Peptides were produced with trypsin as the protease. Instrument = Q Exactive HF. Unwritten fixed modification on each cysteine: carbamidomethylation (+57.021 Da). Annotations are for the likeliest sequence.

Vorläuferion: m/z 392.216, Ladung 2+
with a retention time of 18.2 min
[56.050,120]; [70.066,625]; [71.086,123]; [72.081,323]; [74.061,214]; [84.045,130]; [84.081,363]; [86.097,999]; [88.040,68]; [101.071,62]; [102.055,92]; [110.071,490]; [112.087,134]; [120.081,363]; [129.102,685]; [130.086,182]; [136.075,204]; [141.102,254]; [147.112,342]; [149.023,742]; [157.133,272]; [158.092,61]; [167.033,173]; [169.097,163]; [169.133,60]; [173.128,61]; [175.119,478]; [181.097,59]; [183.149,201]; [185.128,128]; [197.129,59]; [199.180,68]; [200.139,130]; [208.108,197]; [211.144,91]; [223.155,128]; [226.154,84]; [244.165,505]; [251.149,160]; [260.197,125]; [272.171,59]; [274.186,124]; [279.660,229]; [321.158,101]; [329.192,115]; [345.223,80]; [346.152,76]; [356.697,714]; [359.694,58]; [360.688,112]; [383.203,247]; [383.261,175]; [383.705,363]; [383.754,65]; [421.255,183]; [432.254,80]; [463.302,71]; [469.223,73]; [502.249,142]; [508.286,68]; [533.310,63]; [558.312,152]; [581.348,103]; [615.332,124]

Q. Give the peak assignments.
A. y(1) = 147.112, y(2) = 244.165, y(4) = 502.249, y(5) = 615.332, y(6) 2+ = 356.697, b(2) = 169.097, y(1)-H2O = 129.102, y(1)-NH3 = 130.086, y(2)-H2O = 226.154, a(2) = 141.102, p-NH3 2+ = 383.705, Imm-P = 70.066, Imm-E-H2O = 84.045, Imm-K-NH3 = 84.081, Imm-L/I = 86.097, Imm-E = 102.055

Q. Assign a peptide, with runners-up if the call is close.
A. APIEEPK
Match confidence: secure, 98%
Lower-ranked matches: none in contention